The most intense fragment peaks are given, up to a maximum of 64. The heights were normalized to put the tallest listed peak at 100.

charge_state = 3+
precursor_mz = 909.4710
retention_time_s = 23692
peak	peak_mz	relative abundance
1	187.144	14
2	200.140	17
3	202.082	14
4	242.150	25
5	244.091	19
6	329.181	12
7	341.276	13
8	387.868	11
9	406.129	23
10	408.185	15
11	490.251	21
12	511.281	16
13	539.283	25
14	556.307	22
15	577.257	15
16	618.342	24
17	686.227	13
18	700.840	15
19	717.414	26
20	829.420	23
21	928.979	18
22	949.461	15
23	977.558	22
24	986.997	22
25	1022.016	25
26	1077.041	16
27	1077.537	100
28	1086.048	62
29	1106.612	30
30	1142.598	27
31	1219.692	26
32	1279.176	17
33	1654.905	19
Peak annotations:
- y4, 490.25
- y5 +K, 618.34
- y6 +V, 717.41
- y8 +FI, 977.56
- y9 +E, 1106.61
- y10 +I, 1219.69
- y16^2, 928.98
- y18^2 +AD, 1022.02
- y19^2 +Q, 1086.05
- y20^2 +I, 1142.60
- b3 +GLA, 242.15
- b4 +S, 329.18
- b6 +NI, 556.31
- y19-H2O^2, 1077.04
- y19-NH3^2, 1077.54
- b6-NH3, 539.28
- SN internal, 202.08
Top hit: GLASNIQADEHSNVAIEFIVKDVEK (prob. 0.99)
Modifications: none
Elemental formula: C119H192N32O41
Error: -0.4 ppm
Bond coverage: 12 of 24
From protein: Dolichyl-diphosphooligosaccharide--protein glycosyltransferase subunit 2 (TRIADDRAFT_64329, B3SAA0)
Residues: 402-426
Neutral mass: 2725.391 Da

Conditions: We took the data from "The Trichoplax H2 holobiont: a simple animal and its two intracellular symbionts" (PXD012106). Species: Trichoplax sp. H2. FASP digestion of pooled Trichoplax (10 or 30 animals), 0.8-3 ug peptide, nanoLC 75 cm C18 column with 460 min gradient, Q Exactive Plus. Recorded for this sample: material: whole animals. enzyme=trypsin. Frag. method: HCD.